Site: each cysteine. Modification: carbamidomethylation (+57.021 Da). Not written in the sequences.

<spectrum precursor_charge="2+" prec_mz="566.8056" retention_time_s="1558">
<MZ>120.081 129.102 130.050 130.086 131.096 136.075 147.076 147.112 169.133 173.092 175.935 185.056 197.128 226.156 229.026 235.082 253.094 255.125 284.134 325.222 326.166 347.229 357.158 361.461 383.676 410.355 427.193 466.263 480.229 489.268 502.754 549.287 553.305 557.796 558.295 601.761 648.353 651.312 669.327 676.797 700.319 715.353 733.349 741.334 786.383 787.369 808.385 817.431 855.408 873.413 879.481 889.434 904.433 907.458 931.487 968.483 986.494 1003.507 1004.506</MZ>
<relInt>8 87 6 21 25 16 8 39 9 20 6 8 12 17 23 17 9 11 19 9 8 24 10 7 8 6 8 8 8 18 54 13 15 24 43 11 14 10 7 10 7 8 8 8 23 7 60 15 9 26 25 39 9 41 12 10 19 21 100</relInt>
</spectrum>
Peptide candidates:
1) KPVCVSDSLK (almost certain, 99%)
Modifications: only the fixed ones
Monoisotopic mass: 1131.5958 Da
Matched intensity: 63%
Cleavages seen: 8 of 9
Taxon: Homo sapiens
Neutral mass: 1131.597 Da
Order not shown by the fragments: S6-D7
Explained peaks: 1004.506 y9 | 129.102 y1-H2O | 808.385 y7 | 502.754 y9^2+ | 558.295 precursor-NH3^2+ | 907.458 y8 | 147.112 y1 | 889.434 y8-H2O | 873.413 b8 | 347.229 y3 | 557.796 precursor-H2O^2+ | 786.383 b7 | 130.086 y1-NH3 | 986.494 b9 | 226.156 b2 | 648.353 y6 | 549.287 y5 | 197.128 internal PV | 357.158 internal PVC | 968.483 b9-H2O | 325.222 b3 | 169.133 internal PV-CO | 855.408 b8-H2O

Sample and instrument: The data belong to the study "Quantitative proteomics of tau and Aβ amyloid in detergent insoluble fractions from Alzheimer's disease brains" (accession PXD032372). The sample was taken from Homo sapiens. Sample details: material: frontal cortex; clinical group: Alzheimer's disease. Peptides were generated by digestion with Lys-N. Data were collected with HCD fragmentation on Orbitrap Eclipse.